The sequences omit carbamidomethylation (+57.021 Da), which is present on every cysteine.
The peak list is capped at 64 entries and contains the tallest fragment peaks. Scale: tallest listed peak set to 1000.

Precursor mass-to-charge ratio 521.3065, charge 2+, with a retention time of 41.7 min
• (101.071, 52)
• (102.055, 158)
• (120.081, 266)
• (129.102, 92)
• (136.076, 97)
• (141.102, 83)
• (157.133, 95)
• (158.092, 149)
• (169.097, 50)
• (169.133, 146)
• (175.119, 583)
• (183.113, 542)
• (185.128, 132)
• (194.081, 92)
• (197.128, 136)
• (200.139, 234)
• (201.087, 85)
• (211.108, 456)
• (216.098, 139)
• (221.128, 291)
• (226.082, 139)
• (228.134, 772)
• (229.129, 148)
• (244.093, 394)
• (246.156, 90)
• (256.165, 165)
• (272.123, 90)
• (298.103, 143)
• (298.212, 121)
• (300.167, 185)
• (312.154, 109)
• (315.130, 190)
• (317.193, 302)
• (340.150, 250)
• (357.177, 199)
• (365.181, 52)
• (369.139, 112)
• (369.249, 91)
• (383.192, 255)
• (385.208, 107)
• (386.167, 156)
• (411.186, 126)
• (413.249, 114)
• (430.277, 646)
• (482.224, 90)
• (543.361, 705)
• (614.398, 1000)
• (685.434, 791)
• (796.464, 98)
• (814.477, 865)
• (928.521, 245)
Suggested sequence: INEAALLAAR
Chance of being right: 50%
Runners-up: LNEAAILAAR [50%]
Mass alone cannot separate the I and L versions.
Ions assigned, taking the likeliest candidate: y1 175.119 | y2 246.156 | y3 317.193 | y4 430.277 | y5 543.361 | y6 614.398 | y7 685.434 | y8 814.477 | y9 928.521 | b2 228.134 | b3 357.177 | y1-17 158.092 | y2-17 229.129 | y3-17 300.167 | y4-17 413.249 | b2-17 211.108 | b3-17 340.150 | b4-17 411.186 | b5-17 482.224 | a2 200.139 | int AL-28 157.133 | int AL 185.128 | int EA 201.087 | int NE-28 216.098 | int NE-18 226.082 | int NE 244.093 | int AAL 256.165 | int EAA 272.123 | int ALL 298.212 | int NEA 315.130 | int AALL 369.249 | int EAAL 385.208 | int NEAA 386.167 | imm E 102.055

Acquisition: Source organism: Synechococcus elongatus PCC 7942 = FACHB-805. Sample details: strain: PCC 7942; material: isolated thylakoid membranes; genotype: wild type; medium: BG11; treatment: growth light (40 µmol photons m-2 s-1); time: 14 days. For digestion, trypsin was used. Data were collected on Q Exactive.